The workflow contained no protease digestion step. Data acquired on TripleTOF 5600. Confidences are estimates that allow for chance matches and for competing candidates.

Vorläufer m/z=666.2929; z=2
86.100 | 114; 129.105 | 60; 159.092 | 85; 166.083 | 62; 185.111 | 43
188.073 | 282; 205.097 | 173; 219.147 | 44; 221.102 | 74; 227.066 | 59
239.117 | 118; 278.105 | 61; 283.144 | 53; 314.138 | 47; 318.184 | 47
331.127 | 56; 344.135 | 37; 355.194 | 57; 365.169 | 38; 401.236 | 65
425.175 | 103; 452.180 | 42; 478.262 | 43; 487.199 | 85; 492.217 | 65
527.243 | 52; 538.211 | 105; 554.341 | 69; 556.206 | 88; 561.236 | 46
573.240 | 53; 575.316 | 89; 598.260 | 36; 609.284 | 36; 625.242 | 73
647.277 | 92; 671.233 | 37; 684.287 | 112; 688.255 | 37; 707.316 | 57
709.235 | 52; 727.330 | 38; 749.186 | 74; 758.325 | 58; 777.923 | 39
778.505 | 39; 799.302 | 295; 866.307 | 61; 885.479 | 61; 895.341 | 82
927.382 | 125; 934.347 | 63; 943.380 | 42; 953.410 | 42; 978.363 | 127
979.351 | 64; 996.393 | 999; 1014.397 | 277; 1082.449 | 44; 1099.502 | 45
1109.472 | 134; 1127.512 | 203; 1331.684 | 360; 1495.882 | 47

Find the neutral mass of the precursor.
From (m/z − 1.00728) × 2 we get 1330.571 Da.

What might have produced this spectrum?
THGEMQDQSIW
Confidence: 99%

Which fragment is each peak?
Imm-W = 159.09, y1 = 205.10, b2-H2O = 221.10, b2 = 239.12, y2 = 318.18, internal DQS = 331.13, b4 = 425.18, b5-H2O = 538.21, b6 = 684.29, b7 = 799.30, b9-H2O = 996.39, b9 = 1014.40, b10-H2O = 1109.47